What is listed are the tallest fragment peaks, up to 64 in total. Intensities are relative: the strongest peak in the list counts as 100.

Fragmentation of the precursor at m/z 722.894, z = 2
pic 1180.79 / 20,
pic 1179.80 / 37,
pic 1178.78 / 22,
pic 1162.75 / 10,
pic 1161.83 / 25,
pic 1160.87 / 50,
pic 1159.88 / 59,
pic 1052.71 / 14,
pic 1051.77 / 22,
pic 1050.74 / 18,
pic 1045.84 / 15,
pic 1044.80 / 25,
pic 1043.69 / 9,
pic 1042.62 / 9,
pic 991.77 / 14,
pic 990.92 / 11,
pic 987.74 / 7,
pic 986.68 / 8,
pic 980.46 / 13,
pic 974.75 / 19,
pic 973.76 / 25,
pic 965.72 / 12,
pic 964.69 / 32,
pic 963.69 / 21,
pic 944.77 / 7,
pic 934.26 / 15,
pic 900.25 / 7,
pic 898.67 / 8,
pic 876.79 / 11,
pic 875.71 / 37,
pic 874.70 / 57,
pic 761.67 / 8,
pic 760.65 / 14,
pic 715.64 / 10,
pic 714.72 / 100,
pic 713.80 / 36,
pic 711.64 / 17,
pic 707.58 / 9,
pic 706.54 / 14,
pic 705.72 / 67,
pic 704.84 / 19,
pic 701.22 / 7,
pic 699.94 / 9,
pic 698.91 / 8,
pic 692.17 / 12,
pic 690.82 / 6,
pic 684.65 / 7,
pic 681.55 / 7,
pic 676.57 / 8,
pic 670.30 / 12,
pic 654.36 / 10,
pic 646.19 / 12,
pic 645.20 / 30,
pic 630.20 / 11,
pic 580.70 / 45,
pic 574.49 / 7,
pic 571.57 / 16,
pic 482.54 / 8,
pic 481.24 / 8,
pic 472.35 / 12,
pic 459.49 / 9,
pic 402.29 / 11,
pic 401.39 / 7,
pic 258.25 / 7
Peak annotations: y4 = 459.49, y5 +D = 574.49, y7 +SV = 760.65, y8 +N = 874.70, y9 +V = 973.76, y10 +A = 1044.80, y11 +D = 1159.88, y11^2 = 580.70, y12^2 +V = 630.20, b3 +WVD = 401.39, b4 +A = 472.35, b9 = 986.68, b5 or y11-H2O^2 = 571.57, precursor-H2O^2 = 713.80, y7 M+1 = 761.67, y8 M+1 = 875.71, y9 M+1 = 974.75, y10 M+1 = 1045.84, y11 M+1 = 1160.87
ID: WVDAVNSVDAIKK (secure, 99%)
Modifications: none
Molecular formula: C65H105N17O20
Cleavages seen: 8 of 12
Order not shown by the fragments: S7-V8, A10-K13

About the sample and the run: The sample originates from Selaginella moellendorffii. The sample: run type: fraction series; material: green tissue; extract: native protein extract, size exclusion chromatography; fraction: SEC fraction 26. The enzyme used for digestion was trypsin. Acquisition instrument: Orbitrap Fusion Lumos. Fragment m/z values are accurate only to about 0.5.